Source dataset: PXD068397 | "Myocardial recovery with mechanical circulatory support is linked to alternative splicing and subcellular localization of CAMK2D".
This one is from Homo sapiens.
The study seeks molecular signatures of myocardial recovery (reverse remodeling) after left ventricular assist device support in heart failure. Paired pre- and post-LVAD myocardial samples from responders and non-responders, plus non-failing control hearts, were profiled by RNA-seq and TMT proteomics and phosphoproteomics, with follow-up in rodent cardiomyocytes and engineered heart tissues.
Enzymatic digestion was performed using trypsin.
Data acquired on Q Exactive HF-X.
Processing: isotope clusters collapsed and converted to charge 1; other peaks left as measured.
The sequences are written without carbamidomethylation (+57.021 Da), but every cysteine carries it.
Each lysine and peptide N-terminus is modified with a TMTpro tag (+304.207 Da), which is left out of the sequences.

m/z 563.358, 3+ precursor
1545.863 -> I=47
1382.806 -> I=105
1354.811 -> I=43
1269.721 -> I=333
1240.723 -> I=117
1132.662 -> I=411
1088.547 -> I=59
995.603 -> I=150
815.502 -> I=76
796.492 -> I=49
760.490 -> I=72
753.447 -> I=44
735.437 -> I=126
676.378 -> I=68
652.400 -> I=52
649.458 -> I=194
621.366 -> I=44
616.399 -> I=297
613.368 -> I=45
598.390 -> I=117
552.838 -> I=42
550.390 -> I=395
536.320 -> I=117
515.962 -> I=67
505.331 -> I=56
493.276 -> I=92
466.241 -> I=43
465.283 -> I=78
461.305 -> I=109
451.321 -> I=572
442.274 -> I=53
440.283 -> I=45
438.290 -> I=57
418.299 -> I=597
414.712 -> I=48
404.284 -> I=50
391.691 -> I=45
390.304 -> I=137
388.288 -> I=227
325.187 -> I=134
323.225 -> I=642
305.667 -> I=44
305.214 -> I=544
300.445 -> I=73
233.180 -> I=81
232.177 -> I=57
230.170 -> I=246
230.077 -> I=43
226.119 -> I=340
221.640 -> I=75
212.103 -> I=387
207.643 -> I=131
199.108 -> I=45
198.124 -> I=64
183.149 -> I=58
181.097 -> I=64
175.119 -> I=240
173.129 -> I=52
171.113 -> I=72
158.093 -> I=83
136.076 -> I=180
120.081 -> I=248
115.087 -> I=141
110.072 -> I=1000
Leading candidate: LPTPTPQVVK
Probability: 0.99
Mods: only the fixed ones | Formula: C66[13C]14H136N14[15N]4O20 | Calculated monoisotopic mass: 1687.0529 Da | Matched intensity: 30% | Bond coverage: 5 of 9 | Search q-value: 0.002 | Source protein: Isoform 4 of Microtubule-associated protein 4 (MAP4, P27816-4) | Measured neutral mass: 1687.052 Da
Peak annotations: 305.21 (intact tag) | 325.19 (int(PQV)) | 390.30 (a1) | 418.30 (b1) | 451.32 (y1) | 550.39 (y2) | 598.39 (b3-18) | 616.40 (b3) | 649.46 (y3) | 760.49 (y4-17) | 796.49 (b5-18)